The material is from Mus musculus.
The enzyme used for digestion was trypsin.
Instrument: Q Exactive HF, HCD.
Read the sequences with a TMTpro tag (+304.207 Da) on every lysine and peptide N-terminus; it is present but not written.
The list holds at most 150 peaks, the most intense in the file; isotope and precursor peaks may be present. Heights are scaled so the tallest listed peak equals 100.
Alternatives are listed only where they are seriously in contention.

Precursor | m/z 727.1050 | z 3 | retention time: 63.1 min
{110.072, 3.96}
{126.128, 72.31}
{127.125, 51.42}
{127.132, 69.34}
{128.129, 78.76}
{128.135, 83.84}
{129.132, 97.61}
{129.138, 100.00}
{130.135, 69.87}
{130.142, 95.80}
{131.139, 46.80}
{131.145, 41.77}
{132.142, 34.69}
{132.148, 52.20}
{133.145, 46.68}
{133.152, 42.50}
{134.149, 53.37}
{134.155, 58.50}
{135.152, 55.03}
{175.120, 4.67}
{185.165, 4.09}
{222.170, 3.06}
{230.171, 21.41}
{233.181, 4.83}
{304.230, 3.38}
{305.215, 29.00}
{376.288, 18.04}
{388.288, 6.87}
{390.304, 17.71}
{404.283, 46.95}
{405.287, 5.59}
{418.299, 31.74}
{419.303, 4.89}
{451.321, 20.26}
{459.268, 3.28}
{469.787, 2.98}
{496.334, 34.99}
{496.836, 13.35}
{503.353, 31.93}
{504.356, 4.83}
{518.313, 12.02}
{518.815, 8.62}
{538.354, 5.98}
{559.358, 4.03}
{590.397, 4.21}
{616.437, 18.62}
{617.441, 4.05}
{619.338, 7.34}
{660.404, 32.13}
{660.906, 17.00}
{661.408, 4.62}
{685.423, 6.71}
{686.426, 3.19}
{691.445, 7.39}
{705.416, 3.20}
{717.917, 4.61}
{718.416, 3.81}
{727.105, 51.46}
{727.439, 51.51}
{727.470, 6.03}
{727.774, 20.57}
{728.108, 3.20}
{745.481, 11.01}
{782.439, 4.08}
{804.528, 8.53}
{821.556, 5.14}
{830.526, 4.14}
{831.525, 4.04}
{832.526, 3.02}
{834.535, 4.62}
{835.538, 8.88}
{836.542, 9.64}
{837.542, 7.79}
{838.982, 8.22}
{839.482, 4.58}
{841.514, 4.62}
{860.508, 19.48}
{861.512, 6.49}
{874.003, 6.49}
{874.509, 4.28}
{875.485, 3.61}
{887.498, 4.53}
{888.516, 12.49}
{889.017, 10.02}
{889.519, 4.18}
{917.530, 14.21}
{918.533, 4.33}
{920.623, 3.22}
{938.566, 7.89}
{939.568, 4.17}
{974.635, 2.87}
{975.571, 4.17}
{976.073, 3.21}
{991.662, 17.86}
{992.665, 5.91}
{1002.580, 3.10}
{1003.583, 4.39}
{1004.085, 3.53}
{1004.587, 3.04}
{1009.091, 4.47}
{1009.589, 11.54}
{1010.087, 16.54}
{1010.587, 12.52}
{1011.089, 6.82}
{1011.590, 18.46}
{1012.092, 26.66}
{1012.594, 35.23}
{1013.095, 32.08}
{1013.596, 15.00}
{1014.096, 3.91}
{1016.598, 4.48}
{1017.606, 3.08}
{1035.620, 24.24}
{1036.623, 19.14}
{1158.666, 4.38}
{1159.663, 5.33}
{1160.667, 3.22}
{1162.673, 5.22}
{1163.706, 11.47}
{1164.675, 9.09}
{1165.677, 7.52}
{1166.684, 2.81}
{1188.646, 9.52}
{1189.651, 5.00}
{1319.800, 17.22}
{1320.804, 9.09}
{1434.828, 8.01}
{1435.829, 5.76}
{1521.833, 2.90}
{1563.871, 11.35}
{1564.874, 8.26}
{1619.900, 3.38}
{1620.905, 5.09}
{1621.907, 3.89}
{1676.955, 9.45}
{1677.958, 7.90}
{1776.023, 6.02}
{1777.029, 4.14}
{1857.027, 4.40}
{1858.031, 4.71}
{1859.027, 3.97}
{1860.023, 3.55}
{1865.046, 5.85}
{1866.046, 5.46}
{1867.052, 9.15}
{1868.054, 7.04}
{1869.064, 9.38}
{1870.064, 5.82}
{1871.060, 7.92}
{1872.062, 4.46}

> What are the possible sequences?
  VVIEDGVGDAVLTRK [99%]

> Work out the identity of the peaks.
129.138: tag reporter, 129.132: tag reporter, 130.142: tag reporter, 128.135: tag reporter, 128.129: tag reporter, 126.128: tag reporter, 130.135: tag reporter, 127.132: tag reporter, 134.155: tag reporter, 135.152: tag reporter, 134.149: tag reporter, 132.148: tag reporter, 727.439: precursor³⁺ 13C, 727.105: precursor³⁺, 127.125: tag reporter, 404.283: b1, 131.139: tag reporter, 133.145: tag reporter, 133.152: tag reporter, 131.145: tag reporter, 496.334: y6²⁺, 132.142: tag reporter, 660.404: y10²⁺, 503.353: b2, 305.215: whole tag, 727.774: precursor³⁺ 13C2, 451.321: y1, 860.508: b5, 616.437: b3, 376.288: a1, 991.662: y6, 1319.800: y10, 660.906: y10²⁺ 13C, 917.530: b6, 496.836: y6²⁺ 13C, 888.516: y14²⁺, 1163.706: y8, 1563.871: y12, 745.481: b4, 889.017: y14²⁺ 13C, 1188.646: b9, 1676.955: y13, 1320.804: y10 13C, 804.528: y4-NH3, 1564.874: y12 13C, 838.982: y13²⁺, 1434.828: y11, 1677.958: y13 13C, 691.445: y3-NH3, 861.512: b5 13C, 1776.023: y14, 992.665: y6 13C, 1435.829: y11 13C, 405.287: b1 13C, 821.556: y4, 1189.651: b9 13C, 504.356: b2 13C, 661.408: y10²⁺ 13C2, 717.917: y11²⁺, 839.482: y13²⁺ 13C, 1016.598: b7, 918.533: b6 13C, 590.397: y2-NH3, 889.519: y14²⁺ 13C2, 1777.029: y14 13C, 782.439: y12²⁺, 617.441: b3 13C, 718.416: y11²⁺ 13C, 920.623: y5, 728.108: precursor³⁺ 13C3, 1017.606: b7 13C, 974.635: y6-NH3